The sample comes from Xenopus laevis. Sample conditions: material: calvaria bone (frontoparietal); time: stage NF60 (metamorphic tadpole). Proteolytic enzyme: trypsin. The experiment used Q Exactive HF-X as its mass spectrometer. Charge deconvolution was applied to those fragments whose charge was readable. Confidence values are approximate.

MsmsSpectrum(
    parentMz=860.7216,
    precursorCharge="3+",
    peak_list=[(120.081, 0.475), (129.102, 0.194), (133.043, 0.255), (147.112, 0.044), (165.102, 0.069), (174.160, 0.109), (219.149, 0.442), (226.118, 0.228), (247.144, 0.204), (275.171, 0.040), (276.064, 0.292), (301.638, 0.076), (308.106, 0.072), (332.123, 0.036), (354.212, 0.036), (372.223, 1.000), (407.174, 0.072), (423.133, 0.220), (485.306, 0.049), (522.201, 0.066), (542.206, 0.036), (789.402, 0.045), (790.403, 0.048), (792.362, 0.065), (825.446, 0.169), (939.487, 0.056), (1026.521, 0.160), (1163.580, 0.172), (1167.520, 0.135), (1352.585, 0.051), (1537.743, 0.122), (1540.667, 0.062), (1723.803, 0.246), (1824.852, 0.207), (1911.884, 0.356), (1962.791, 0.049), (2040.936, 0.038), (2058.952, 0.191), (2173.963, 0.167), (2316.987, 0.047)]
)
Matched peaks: none
Potential peptides: no reliable match
Precursor neutral mass: 2579.143 Da